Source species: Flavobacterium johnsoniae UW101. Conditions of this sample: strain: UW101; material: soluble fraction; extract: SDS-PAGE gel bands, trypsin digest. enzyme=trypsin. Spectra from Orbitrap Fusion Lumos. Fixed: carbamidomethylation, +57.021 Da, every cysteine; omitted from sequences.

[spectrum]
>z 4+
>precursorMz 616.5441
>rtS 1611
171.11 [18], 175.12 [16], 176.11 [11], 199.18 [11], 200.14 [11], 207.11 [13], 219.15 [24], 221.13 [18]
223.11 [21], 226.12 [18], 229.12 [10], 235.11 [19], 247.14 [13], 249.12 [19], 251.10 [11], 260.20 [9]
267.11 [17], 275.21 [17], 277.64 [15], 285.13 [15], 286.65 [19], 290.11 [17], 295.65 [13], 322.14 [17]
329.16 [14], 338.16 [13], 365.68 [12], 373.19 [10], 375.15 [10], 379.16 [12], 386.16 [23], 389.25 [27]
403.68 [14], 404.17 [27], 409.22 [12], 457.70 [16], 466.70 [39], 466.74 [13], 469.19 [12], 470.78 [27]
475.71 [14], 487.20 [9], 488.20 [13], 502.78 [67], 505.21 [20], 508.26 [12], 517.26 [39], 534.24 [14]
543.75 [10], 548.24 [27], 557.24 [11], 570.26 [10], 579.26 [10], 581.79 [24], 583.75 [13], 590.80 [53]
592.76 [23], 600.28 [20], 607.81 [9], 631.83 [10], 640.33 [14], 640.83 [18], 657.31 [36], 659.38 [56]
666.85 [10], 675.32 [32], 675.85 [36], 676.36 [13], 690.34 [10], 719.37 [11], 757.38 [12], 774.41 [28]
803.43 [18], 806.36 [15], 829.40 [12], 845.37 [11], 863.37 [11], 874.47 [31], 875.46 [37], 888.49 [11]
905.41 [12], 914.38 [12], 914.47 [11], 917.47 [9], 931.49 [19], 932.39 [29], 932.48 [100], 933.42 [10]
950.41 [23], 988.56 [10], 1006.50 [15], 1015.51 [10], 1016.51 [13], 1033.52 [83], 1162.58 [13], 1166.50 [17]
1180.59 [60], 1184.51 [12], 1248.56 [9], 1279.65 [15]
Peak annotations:
275.21,y2 +KK
389.25,y3 +N
659.38,y6 +GNV
774.41,y7 +D
875.46,y8 +T
932.48,y9 +G
466.74,y9(2+)
1033.52,y10 +T
517.26,y10(2+)
1180.59,y11 +F
590.80,y11(2+)
1279.65,y12 +V
640.33,y12(2+)
675.85,y13(2+) +A
757.38,y14(2+) +Y
829.40,y16(2+) +GS
267.11,b2 +EH
404.17,b3 +H
505.21,b4 +T
675.32,b6 +IG
338.16,b6(2+)
806.36,b7 +M
403.68,b7(2+)
863.37,b8 +G
950.41,b9 +S
475.71,b9(2+)
557.24,b10(2+) +Y
1184.51,b11 +A
592.76,b11(2+)
1015.51,y10-18
508.26,y10-18(2+)
1162.58,y11-18
581.79,y11-18(2+)
666.85,y13-18(2+)
386.16,b3-18
487.20,b4-18
600.28,b5-18
657.31,b6-18
329.16,b6-18(2+)
845.37,b8-18
932.39,b9-18
466.70,b9-18(2+)
548.24,b10-18(2+)
1166.50,b11-18
583.75,b11-18(2+)
171.11,internal-IG
207.11,internal-YA-28
219.15,internal-VF-28
221.13,internal-FT-28
223.11,internal-SY-28
235.11,internal-YA
247.14,internal-VF
249.12,internal-FT
251.10,internal-SY
322.14,internal-SYA
375.15,internal-TGTD
379.16,internal-GSYA
409.22,internal-HTIG
640.83,y12(2+) isotope
First choice: EHHTIGMGSYAVFTGTDGNVNKK
Match confidence: near certain, 99%
Could also be: none in contention
Modifications: none; Share of listed intensity explained: 69%; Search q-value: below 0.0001; Protein match: Beta-1,3-glucanase-like protein (Fjoh_0200, A5FNI7); Position in protein: 627-649; Observed mass: 2462.147 Da; Order not shown by the fragments: E1-H2, I5-G6, G18-V20